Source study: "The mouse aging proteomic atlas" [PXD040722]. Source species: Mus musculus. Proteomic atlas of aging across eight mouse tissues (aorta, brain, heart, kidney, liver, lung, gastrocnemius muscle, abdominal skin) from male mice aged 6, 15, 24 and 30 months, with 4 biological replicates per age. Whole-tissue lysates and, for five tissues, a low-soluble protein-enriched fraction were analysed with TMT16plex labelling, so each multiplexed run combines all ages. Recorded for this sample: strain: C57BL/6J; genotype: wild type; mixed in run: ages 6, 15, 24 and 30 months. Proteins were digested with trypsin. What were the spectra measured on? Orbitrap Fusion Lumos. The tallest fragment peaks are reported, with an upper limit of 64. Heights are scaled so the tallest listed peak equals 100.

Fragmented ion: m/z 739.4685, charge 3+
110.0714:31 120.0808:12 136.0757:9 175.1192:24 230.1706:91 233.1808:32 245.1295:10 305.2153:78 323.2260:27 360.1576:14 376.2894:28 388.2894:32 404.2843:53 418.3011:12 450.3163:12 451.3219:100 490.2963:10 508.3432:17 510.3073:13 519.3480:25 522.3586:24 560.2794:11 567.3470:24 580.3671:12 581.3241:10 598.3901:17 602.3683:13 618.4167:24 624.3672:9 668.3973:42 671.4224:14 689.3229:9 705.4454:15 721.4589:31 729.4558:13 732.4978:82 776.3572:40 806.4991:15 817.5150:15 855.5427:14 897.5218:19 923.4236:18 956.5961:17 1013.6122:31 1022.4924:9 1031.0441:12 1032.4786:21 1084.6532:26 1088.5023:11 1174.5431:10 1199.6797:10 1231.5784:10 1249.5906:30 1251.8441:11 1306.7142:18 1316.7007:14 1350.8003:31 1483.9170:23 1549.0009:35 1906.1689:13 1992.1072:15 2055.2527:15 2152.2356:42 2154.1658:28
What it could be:
* [TMTpro]-VYTPSISK[TMTpro]PLAK[TMTpro] | secure, 99%
Modified residues: a TMTpro tag on the N-terminus, a TMTpro tag on K8 and a TMTpro tag on K12
Calculated monoisotopic mass: 2215.3762 Da
Error: +3.4 ppm
Intensity explained: 34%
Bonds covered: 7 of 11
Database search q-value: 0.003
Precursor neutral mass: 2215.384 Da
Order not shown by the fragments: P4-I6, S7-K8, P9-L10
Assigned peaks: 451.3219 -> y1, 732.4978 -> y4, 305.2153 -> tag ion, 404.2843 -> b1, 668.3973 -> b3, 1549.0009 -> y9, 376.2894 -> a1, 618.4167 -> y3-NH3, 522.3586 -> y2, 567.3470 -> b2, 817.5150 -> internal-PSISK[TMTpro], 1251.8441 -> y6, 136.0757 -> Imm-Y